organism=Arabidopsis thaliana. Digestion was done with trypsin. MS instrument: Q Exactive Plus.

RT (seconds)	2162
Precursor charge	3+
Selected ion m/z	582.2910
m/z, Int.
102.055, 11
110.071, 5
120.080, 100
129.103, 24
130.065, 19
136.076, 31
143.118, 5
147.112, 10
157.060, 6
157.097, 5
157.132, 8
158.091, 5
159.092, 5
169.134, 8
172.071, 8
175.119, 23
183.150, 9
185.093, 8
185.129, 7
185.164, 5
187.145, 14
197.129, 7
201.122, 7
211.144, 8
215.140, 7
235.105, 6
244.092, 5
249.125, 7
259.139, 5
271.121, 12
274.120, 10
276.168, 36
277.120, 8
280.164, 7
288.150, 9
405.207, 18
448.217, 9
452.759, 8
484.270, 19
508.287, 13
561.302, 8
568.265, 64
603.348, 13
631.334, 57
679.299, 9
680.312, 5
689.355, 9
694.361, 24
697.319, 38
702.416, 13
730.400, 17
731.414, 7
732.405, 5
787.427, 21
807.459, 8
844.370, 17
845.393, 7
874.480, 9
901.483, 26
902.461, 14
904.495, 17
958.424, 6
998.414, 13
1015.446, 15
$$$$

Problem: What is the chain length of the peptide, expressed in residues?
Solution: 14 amino acid residues.

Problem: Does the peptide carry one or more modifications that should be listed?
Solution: No, none.

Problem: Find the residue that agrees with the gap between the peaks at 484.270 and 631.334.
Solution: The match is phenylalanine (F): gap 147.064, residue mass 147.068.

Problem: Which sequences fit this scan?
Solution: MRPVFVGNFEYETR
Assignment confidence: confident, 99%

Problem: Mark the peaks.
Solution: 102.06 (E immonium) | 120.08 (F immonium) | 129.10 (internal VG-CO) | 136.08 (Y immonium) | 157.10 (internal VG) | 158.09 (y1-NH3) | 169.13 (internal PV-CO) | 172.07 (internal GN) | 175.12 (y1) | 197.13 (internal PV) | 249.13 (internal FE-CO) | 259.14 (y2-NH3) | 271.12 (b2-NH3) | 276.17 (y2) | 277.12 (internal FE) | 288.15 (b2) | 405.21 (y3) | 484.27 (b4) | 568.27 (y4) | 631.33 (b5) | 679.30 (y5-H2O) | 697.32 (y5) | 730.40 (b6) | 787.43 (b7) | 844.37 (y6) | 901.48 (b8) | 958.42 (y7) | 998.41 (y8-NH3) | 1015.45 (y8)